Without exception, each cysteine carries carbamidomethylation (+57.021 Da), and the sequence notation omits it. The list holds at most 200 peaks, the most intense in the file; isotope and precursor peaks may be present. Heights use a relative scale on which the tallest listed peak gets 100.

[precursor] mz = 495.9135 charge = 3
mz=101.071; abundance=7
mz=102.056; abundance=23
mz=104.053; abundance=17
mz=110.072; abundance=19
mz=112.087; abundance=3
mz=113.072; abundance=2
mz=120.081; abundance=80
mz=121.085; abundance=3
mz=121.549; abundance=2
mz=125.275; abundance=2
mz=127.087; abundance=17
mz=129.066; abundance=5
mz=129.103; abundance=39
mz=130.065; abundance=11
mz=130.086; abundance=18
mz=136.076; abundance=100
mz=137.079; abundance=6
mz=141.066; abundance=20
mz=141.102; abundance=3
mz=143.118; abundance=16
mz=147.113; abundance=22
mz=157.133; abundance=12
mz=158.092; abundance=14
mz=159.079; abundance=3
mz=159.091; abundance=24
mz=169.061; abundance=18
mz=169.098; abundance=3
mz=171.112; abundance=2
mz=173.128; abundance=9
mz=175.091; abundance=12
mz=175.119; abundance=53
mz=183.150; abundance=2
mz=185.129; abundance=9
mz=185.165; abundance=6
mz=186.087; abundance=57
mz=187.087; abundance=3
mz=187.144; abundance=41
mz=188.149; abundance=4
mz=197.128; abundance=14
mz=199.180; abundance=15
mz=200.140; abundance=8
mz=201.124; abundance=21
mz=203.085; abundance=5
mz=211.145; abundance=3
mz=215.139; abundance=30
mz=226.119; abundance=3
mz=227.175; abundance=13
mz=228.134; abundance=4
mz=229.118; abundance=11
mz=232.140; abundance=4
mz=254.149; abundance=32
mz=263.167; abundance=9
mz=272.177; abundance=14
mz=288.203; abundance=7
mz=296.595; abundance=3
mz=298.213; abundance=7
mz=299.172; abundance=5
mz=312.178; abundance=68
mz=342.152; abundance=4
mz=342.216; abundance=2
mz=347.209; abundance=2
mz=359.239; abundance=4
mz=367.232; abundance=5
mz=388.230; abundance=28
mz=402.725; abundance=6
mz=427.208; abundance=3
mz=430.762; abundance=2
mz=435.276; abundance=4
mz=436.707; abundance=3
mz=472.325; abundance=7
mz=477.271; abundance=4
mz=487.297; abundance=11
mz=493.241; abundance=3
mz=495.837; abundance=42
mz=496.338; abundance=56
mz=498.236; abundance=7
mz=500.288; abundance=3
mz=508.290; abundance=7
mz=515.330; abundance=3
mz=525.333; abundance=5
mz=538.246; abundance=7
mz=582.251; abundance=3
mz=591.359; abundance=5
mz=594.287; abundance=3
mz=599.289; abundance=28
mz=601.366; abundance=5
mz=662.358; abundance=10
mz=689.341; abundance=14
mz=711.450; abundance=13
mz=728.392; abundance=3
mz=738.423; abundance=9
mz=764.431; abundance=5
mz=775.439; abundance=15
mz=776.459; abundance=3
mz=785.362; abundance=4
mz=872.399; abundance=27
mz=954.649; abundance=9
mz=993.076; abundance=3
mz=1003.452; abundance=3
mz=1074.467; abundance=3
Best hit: ANILAMSWTADHR
P(correct): 99%
Mass error: -0.5 ppm
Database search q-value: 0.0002
Fragment annotation: y1 = 175.119, y2 = 312.178, y3 = 427.208, y4 = 498.236, y5 = 599.289, y6 = 785.362, y7 = 872.399, y7 2+ = 436.707, y8 = 1003.452, y9 = 1074.467, y10 2+ = 594.287, b2 = 186.087, b3 = 299.172, b2-NH3 = 169.061, a2 = 158.092, internal-ILA = 298.213, Imm-M = 104.053, Imm-H = 110.072, Imm-R-NH3 = 112.087, Imm-W = 159.091

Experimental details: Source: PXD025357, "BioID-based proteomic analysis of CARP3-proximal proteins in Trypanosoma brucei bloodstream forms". Species of origin: Trypanosoma brucei. The protein sample was treated with trypsin for digestion. Acquisition instrument: Q Exactive. Peaks come from MaxQuant's processed lists, in which most multiply charged fragments are given as 1+.